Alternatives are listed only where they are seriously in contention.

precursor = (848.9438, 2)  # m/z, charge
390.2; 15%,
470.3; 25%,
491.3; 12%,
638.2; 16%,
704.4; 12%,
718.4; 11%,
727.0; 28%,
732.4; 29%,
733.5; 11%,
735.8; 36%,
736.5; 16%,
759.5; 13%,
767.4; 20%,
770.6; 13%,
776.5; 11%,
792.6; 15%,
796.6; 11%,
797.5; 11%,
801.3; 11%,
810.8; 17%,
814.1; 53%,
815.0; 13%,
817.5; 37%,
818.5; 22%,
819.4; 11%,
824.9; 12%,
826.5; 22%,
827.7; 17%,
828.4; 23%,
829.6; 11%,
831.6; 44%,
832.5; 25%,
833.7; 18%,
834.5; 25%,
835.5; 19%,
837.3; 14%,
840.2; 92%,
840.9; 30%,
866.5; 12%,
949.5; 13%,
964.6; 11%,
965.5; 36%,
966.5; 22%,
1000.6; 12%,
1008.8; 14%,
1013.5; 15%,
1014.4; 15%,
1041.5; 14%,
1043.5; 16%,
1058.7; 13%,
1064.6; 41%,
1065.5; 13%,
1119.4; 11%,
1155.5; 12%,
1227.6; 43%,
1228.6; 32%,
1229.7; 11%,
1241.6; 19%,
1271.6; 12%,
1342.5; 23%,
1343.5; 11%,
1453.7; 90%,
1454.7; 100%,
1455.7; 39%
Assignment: SRPEYVLPVNFYGR, probability 99%
Elemental formula: C79H117N21O21
Mass error: -0.1 ppm
Share of listed intensity explained: 44%
Bonds covered: 6 of 13
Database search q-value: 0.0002
Interpreted peaks: 965.5 = y8 | 1064.6 = y9 | 1227.6 = y10 | 1453.7 = y12 | 470.3 = b4 | 732.4 = b6 | 1041.5 = b9 | 1155.5 = b10 | 638.2 = y5-H2O | 828.4 = b7-NH3 | 704.4 = a6 | 840.2 = p-H2O^2 | 840.9 = p-NH3^2 | 733.5 = b6+i | 829.6 = b7-NH3+i | 966.5 = y8+i | 1065.5 = y9+i | 1228.6 = y10+i | 1454.7 = y12+i

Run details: Species of origin: Magallana gigas. Recorded for this sample: material: gill mitochondria; extract: phosphoprotein-enriched mitochondrial proteins. Digestion protease: trypsin. Fragment masses are of low resolution, good to about 0.5 m/z.